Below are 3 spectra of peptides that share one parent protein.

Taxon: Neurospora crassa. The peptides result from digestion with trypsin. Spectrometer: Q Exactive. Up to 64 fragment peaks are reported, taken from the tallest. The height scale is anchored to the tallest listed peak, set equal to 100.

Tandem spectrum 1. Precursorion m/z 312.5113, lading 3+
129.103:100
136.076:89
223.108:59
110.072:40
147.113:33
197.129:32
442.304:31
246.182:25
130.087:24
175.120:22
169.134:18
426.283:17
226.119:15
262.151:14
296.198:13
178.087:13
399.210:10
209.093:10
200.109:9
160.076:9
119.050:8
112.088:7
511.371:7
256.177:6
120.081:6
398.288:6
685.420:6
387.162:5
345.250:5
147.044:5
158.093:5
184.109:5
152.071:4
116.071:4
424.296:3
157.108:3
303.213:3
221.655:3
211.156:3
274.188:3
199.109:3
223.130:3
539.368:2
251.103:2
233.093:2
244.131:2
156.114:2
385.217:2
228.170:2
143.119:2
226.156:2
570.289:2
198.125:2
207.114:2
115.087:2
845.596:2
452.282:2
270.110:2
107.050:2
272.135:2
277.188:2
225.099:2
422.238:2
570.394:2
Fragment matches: 129.10 y(1)-H2O+, 130.09 y(1)-NH3+, 136.08 Imm-Y, 147.11 y(1)+, 221.66 y(4)++, 223.11 a(2)+, 228.17 y(2)-H2O+, 233.09 b(2)-H2O+, 246.18 y(2)+, 251.10 b(2)+, 277.19 y(5)-NH3++, 296.20 PVV internal, 345.25 y(3)+, 442.30 y(4)+, 570.39 y(5)+, 685.42 y(6)+
Ranking:
  SYDKPVVK (confidence 99%)

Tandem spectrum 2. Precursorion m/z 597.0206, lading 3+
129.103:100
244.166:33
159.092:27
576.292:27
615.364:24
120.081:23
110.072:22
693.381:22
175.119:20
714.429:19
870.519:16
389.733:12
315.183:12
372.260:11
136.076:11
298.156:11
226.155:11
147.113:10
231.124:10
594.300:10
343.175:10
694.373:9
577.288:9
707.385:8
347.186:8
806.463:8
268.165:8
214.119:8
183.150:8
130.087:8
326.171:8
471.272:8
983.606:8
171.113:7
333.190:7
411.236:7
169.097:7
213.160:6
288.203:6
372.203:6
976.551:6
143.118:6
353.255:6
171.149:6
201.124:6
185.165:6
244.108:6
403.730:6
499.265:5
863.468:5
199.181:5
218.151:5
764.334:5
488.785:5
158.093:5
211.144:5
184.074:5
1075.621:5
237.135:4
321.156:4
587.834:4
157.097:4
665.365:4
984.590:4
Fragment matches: 110.07 Imm-H, 129.10 y(1)-H2O+, 130.09 y(1)-NH3+, 147.11 y(1)+, 159.09 Imm-W, 214.12 b(2)+, 226.16 y(2)-H2O+, 244.17 y(2)+, 343.18 VGW internal, 347.19 b(6)++, 372.20 GWK internal, 372.26 y(3)+, 403.73 b(7)++, 471.27 VGWK internal, 488.79 b(9)++, 576.29 b(5)-H2O+, 594.30 b(5)+, 615.36 y(5)+, 714.43 y(6)+, 806.46 b(7)+, 870.52 y(8)+, 976.55 b(9)+, 983.61 y(9)+, 1075.62 b(10)+
Ranking:
  VNDKHVILGVVGWKPK (confidence 99%)

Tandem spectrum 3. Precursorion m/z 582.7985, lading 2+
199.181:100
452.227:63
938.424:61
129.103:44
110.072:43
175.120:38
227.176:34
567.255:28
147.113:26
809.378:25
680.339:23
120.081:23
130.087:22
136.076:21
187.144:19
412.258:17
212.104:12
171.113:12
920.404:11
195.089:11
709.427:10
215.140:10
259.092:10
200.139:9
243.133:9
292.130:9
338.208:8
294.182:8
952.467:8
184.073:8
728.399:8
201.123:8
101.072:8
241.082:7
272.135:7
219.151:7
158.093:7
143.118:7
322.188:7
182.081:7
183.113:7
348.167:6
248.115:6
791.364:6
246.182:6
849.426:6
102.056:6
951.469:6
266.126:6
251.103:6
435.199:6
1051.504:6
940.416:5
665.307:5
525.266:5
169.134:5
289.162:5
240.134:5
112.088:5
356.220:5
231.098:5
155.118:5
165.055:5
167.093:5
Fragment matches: 102.06 Imm-E, 112.09 Imm-R-NH3, 136.08 Imm-Y, 158.09 y(1)-NH3+, 175.12 y(1)+, 199.18 a(2)+, 215.14 IE-CO internal, 227.18 b(2)+, 231.10 EE-CO internal, 241.08 EE-H2O internal, 243.13 IE internal, 259.09 EE internal, 272.14 y(2)-NH3+, 289.16 y(2)+, 338.21 b(3)-H2O+, 356.22 b(3)+, 435.20 y(3)-NH3+, 452.23 y(3)+, 567.26 y(4)+, 680.34 y(5)+, 791.36 y(6)-H2O+, 809.38 y(6)+, 920.40 y(7)-H2O+, 938.42 y(7)+, 1051.50 y(8)+
Ranking:
  LIEEIDYNR (confidence 99%)

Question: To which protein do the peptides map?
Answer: Eukaryotic translation initiation factor 3 subunit D (NCU07380, Q7S2I2).

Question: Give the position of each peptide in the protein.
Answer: LIEEIDYNR (199-207), SYDKPVVK (233-240), VNDKHVILGVVGWKPK (502-517).

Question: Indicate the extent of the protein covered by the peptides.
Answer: 33 of the 591 residues, or 6%.